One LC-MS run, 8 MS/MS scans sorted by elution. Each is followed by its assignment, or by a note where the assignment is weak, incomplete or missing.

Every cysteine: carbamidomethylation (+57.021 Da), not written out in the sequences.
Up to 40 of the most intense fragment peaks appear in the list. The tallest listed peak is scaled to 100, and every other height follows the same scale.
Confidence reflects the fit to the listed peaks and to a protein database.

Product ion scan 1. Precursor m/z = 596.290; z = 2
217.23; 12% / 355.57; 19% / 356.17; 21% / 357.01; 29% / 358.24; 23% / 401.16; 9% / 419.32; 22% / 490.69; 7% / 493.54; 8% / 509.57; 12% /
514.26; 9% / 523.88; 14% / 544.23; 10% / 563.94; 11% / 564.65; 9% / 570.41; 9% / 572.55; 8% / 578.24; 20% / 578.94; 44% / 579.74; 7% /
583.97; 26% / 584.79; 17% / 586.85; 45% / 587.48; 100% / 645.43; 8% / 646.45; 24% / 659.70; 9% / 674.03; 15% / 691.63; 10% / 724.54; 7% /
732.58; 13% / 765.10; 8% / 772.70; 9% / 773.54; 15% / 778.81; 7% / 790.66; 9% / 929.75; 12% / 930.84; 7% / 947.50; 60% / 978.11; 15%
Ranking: unassigned

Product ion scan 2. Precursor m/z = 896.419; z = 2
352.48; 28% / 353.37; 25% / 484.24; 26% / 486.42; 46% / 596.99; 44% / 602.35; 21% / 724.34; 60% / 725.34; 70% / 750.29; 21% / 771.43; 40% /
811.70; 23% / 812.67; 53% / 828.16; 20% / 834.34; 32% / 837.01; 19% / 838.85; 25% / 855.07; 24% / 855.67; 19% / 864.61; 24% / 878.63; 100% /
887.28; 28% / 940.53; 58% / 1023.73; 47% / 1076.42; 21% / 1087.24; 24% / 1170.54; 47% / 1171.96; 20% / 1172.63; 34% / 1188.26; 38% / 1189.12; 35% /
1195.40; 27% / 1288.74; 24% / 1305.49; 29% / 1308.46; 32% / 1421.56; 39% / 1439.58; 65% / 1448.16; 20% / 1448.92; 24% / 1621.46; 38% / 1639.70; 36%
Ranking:
1) LTEMETM[Oxidation]QSQLMAEK[Label:13C(6)] (90%)
2) LTEM[Oxidation]ETMQSQLMAEK[Label:13C(6)] (5%)
The site of the modification is ambiguous.
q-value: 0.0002; Order not fixed by the main ion series: L1-E5, A13-E14
Ions assigned (first sequence): 725.34 (y6); 1439.58 (b12); 940.53 (y8); 812.67 (y7); 1421.56 (b12-H2O); 1188.26 (y10); 1639.70 (b14); 1189.12 (y10 13C); 1308.46 (b11); 834.34 (b7-H2O); 887.28 (prec-H2O(2+)); 1195.40 (b10); 484.24 (y4); 1087.24 (y9)

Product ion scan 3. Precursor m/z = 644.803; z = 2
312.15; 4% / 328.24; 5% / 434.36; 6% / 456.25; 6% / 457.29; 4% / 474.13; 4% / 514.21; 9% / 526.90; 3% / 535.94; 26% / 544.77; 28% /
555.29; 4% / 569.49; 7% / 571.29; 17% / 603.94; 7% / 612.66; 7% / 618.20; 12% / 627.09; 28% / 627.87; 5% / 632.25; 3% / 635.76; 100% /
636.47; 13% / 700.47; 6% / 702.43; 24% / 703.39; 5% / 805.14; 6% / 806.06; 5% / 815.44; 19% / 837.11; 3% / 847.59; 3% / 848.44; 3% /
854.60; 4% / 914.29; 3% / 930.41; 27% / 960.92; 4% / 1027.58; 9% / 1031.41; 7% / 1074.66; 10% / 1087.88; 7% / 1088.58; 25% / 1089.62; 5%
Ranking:
1) SLGTDLMNEM[Oxidation]R[Label:13C(6)] (90%)
2) SLGTDLM[Oxidation]NEMR[Label:13C(6)] (5%)
The site of the modification is ambiguous.
Order not fixed by the main ion series: S1-L2, N8-E9, M10-R11
Ions assigned (first sequence): 635.76 (prec-H2O(2+)); 544.77 (y9(2+)); 930.41 (y7); 535.94 (y9-H2O(2+)); 1088.58 (y9); 702.43 (y5); 815.44 (y6); 571.29 (y4); 1031.41 (y8); 569.49 (b6-H2O); 700.47 (b7-H2O); 456.25 (b5-H2O); 328.24 (y2); 1089.62 (y9 13C); 703.39 (y5 13C); 474.13 (b5)

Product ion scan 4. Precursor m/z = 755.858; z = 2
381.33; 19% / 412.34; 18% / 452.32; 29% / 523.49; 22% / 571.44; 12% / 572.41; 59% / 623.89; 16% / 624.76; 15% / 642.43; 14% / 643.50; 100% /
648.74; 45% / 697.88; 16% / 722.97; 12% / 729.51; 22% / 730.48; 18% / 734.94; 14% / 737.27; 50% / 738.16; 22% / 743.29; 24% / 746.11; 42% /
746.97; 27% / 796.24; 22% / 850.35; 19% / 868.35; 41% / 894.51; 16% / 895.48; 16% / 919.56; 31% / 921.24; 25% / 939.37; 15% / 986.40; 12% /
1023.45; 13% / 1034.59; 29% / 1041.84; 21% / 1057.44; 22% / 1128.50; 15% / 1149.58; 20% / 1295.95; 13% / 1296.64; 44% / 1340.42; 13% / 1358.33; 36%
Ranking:
1) ITFDDYIACCVK[Label:13C(6)] (99%)
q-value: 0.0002; Order not fixed by the main ion series: I1-T2, Y6-I7, C10-K12
Ions assigned: 643.50 (y5); 572.41 (y4); 648.74 (y10(2+)); 1296.64 (y10); 919.56 (y7); 1034.59 (y8); 1149.58 (y9); 412.34 (y3)

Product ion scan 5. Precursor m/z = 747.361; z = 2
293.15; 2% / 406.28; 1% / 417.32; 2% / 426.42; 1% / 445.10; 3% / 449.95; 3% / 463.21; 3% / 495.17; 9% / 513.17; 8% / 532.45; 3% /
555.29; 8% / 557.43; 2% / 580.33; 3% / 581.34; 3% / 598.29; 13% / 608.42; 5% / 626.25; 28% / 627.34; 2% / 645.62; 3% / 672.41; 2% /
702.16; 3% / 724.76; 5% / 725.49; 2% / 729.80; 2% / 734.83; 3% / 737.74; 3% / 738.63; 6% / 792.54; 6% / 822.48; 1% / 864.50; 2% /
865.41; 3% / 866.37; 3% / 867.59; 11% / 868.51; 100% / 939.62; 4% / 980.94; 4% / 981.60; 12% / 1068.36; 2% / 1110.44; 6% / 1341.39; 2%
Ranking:
1) YGYEIPVDMLCK[Label:13C(6)] (99%)
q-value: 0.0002; Order not fixed by the main ion series: Y1-Y3, P6-V7, L10-K12
Ions assigned: 868.51 (y7); 626.25 (b5); 598.29 (a5); 981.60 (y8); 495.17 (b4-H2O); 513.17 (b4); 1110.44 (y9); 608.42 (b5-H2O); 672.41 (y5); 627.34 (b5 13C); 557.43 (y4); 1068.36 (b9); 822.48 (b7)

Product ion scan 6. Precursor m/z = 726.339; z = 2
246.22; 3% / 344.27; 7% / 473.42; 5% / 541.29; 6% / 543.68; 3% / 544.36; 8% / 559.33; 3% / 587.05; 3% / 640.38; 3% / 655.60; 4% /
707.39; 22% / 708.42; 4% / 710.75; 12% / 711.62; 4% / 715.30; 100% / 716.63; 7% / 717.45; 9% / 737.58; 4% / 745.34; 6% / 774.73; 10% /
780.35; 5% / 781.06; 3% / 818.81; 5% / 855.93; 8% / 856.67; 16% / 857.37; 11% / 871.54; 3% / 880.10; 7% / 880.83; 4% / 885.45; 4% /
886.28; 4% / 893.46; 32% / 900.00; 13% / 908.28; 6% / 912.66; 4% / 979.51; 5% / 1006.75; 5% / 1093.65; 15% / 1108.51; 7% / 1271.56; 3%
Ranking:
1) DGWSLWYAEYR[Label:13C(6)] (99%)
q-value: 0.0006; Order not fixed by the main ion series: D1-G2, S4-L5
Ions assigned: 893.46 (y6); 707.39 (y5); 1093.65 (y8); 717.45 (prec-H2O(2+)); 544.36 (y4); 1108.51 (b9); 344.27 (y2); 745.34 (b6); 541.29 (b5-H2O); 473.42 (y3); 979.51 (b8); 708.42 (y5 13C); 640.38 (y9(2+)); 1271.56 (b10); 559.33 (b5)

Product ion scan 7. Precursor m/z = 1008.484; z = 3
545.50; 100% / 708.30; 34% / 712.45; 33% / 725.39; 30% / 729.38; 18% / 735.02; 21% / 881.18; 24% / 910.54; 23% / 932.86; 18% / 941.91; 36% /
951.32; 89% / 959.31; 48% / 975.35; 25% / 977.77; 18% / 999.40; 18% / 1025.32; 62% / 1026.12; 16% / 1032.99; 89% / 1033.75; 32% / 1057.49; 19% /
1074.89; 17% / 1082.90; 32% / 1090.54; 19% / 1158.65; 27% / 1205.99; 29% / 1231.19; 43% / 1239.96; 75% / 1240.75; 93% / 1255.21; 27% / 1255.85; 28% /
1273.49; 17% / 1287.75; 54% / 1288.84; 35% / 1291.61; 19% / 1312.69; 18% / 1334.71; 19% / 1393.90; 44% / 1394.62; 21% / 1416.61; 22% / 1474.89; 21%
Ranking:
1) SGDAAIVDMVP[Oxidation]GK[Label:13C(6)]PMCVESFSDYPPLGR[Label:13C(6)] (60%)
2) SGDAAIVDMVPGK[Label:13C(6)]PM[Oxidation]CVESFSDYPPLGR[Label:13C(6)] (15%)
3) SGDAAIVDM[Oxidation]VPGK[Label:13C(6)]PMCVESFSDYPPLGR[Label:13C(6)] (10%)
The site of the modification is ambiguous.
Ions assigned (first sequence): 545.50 (y5); 1032.99 (y18(2+)); 1239.96 (b23(2+)); 959.31 (b10); 1393.90 (b26(2+)); 1231.19 (b23-H2O(2+)); 708.30 (y6); 1082.90 (y19(2+)); 1205.99 (y21(2+)); 1255.21 (y22(2+)); 1158.65 (b22(2+)); 975.35 (b19-H2O(2+) or b19-NH3(2+)); 881.18 (y15(2+)); 910.54 (y8); 1057.49 (y9 or b20(2+)); 729.38 (b8); 1273.49 (y11)

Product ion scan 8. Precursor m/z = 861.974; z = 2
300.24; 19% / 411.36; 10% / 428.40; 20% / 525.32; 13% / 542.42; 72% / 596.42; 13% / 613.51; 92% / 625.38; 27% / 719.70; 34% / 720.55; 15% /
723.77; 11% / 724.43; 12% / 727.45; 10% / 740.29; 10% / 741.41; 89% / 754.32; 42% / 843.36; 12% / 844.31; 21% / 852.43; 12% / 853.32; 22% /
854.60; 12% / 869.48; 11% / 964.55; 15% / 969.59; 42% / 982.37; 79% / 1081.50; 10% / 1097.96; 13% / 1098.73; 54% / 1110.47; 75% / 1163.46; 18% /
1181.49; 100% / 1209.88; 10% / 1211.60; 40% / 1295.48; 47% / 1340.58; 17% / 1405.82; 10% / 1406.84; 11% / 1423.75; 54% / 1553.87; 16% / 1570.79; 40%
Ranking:
1) GVLLEIEDLQANQFK[Label:13C(6)] (99%)
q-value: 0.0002; Order not fixed by the main ion series: G1-L3
Ions assigned: 1181.49 (b11); 613.51 (y5); 741.41 (y6); 982.37 (b9); 1110.47 (b10); 542.42 (y4); 1098.73 (y9); 1423.75 (b13); 1295.48 (b12); 969.59 (y8); 754.32 (b7); 1570.79 (b14); 1211.60 (y10); 625.38 (b6); 428.40 (y3); 300.24 (y2); 1163.46 (b11-H2O); 1340.58 (y11); 1553.87 (b14-NH3); 964.55 (b9-H2O); 525.32 (y4-NH3); 596.42 (y5-NH3); 724.43 (y6-NH3); 854.60 (y7); 869.48 (b8); 1406.84 (b13-NH3); 1081.50 (y9-NH3); 411.36 (y3-NH3); 1405.82 (b13-H2O); 727.45 (y12(2+))

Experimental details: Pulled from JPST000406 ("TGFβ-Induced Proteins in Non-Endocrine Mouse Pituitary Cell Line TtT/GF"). In terms of species, the sample is from Mus musculus. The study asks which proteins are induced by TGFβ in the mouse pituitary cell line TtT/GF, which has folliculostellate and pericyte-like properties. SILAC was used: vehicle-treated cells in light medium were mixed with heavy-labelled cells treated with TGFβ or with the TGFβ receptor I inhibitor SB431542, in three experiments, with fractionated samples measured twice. Conditions of this sample: strain: TtT/GF; material: cultured cells; silac mix: vehicle (light) and TGFβ (heavy); fraction: fraction 3. Proteins were subjected to digestion with trypsin. Instrument used: LTQ Orbitrap. MS2 resolution: low (0.5 m/z tolerance).